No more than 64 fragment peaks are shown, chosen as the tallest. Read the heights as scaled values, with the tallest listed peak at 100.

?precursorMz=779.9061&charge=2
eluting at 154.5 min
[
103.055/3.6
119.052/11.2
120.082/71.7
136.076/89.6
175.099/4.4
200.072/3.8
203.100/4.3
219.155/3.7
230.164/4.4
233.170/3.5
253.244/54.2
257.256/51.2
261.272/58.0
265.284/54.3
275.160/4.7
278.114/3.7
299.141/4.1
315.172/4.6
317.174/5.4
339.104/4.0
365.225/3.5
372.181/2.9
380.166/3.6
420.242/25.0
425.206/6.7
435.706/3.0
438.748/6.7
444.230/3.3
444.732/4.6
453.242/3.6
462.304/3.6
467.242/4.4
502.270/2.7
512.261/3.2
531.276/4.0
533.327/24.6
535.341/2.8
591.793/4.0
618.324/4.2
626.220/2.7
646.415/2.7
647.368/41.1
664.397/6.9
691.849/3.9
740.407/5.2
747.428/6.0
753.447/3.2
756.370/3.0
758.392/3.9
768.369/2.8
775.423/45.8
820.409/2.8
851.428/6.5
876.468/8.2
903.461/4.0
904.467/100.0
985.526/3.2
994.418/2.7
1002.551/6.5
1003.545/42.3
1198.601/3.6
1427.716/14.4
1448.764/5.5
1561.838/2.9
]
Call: (+304.21)-DINQEVYNFL
Conf.: 98%
PTMs: a TMTpro tag on the N-terminus
Molecular formula: C65[13C]7H108N14[15N]2O22
Share of listed intensity explained: 53%
Bond coverage: 7 of 9
Measured neutral mass: 1557.798 Da
Peptide ends: one end was not made by the enzyme
Assignments: 420.24 is b1, 533.33 is b2, 647.37 is b3, 775.42 is b4, 904.47 is b5, 1003.55 is b6, 1427.72 is b9, 758.39 is b4-NH3, 985.53 is b6-H2O, 747.43 is a4, 278.11 is internal YN, 120.08 is imm. F, 136.08 is imm. Y

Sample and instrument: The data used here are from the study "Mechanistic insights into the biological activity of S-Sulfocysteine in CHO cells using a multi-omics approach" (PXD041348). The sample comes from Cricetulus griseus. Experimental condition: run type: fraction series; strain: CHO-K1 GS; material: cells; extract: tryptic peptides, high pH reversed-phase fraction; fraction: fraction 2. The peptides come from proteins digested with trypsin. Tandem mass spectra were obtained on timsTOF Pro.